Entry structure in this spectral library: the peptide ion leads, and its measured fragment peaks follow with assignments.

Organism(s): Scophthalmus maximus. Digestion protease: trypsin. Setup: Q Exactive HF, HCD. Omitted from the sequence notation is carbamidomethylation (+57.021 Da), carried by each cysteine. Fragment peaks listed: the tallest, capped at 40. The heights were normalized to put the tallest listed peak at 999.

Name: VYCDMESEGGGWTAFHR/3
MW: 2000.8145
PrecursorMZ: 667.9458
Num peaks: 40
133.043 323 C(cam) immonium
136.076 871 Y immonium
159.091 172 W immonium
175.119 348 y1
235.144 814 a2
263.139 253 b2
274.104 175 internal SEG
275.078 158
276.064 204 internal CD
308.073 215
312.178 141 y2
365.094 316
434.219 143
450.185 189
459.247 173 y3
478.177 169
504.206 148
530.285 196 y4
562.277 431
631.332 364 y5
659.310 188
675.364 382
718.319 427
732.821 159 y13²⁺
790.336 201 y14²⁺
834.483 167
845.467 206
857.466 999
870.350 441 y15²⁺
921.463 433
931.454 150 y8
951.884 142 y16²⁺
960.493 234
961.528 162
962.555 144
988.475 430 y9
1036.490 148
1061.540 240
1117.517 171 y10
1204.548 276 y11
Certainty: very strong, 99%

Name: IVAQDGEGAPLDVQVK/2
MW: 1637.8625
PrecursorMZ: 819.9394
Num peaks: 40
129.102 57 y1-H2O
147.113 88 y1
183.076 55
185.165 402 a2
200.103 173 internal AQ
213.160 467 b2
244.094 69 internal QD
246.181 73 y2
284.196 128 b3
299.173 52 internal VAQ
301.224 68
315.131 175 internal AQD
326.172 46 internal PLD
357.213 46 y3-NH3
374.241 134 y3
412.256 53 b4
430.156 56 internal QDGE
473.308 140 y4
527.286 76 b5
553.301 82 internal PLDVQ
588.336 107 y5
629.255 67
652.364 65 internal PLDVQV
669.336 70 y13-H2O²⁺
696.341 48
705.359 49
713.865 63 y14²⁺
798.473 999 y7
801.407 47
802.418 60
810.430 58
841.411 79 b9
869.512 113 y8
926.531 595 y9
1055.586 113
1112.594 362 y11
1227.624 500 y12
1338.661 78 y13-NH3
1355.675 67 y13
1426.719 222 y14
Certainty: very strong, 99%

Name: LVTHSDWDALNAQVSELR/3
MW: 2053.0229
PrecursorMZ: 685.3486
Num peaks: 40
110.071 291 H immonium
120.081 574
129.102 621
130.086 191
136.075 691
147.112 307
159.092 270 W immonium
173.130 301
175.119 396 y1
185.164 368 a2
213.161 199 b2
219.114 175
228.133 205 internal LN
237.124 256
261.122 322
288.204 279 y2
477.717 202 b8²⁺
504.278 670 y4
509.276 215
600.803 229
603.351 817 y5
604.344 231
638.318 318
662.330 266 b12²⁺
680.333 226
731.401 613 y6
751.402 350
761.409 232
787.388 297
801.421 188
802.443 469 y7
803.427 210
874.956 310
914.468 294
916.486 731 y8
954.439 441 b8
955.413 248
1025.475 999 b9
1138.573 285 b10
1200.611 232
Certainty: very strong, 99%